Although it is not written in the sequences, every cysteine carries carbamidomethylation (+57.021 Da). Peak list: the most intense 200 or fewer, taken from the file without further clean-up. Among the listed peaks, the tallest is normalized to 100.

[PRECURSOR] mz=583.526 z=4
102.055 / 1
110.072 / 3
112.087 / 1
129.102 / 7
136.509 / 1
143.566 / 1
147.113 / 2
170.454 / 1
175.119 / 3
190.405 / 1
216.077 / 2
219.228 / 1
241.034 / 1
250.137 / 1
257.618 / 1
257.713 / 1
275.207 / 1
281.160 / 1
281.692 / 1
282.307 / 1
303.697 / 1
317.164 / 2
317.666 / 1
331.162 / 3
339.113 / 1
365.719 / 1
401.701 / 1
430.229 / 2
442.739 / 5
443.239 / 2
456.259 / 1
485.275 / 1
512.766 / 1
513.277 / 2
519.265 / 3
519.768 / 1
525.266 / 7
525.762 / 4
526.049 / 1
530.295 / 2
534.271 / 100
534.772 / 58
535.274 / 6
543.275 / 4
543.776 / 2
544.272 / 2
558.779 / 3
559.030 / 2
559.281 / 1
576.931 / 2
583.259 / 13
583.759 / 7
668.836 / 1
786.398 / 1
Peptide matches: no confident match
Observed mass: 2330.075 Da

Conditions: Sample from Homo sapiens. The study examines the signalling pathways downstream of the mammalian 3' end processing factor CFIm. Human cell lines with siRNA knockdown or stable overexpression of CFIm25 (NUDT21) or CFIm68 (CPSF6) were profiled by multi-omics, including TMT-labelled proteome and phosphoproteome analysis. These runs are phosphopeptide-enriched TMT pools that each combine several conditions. Sample conditions: material: cultured cells (cell line). Acquisition was done on Q Exactive HF.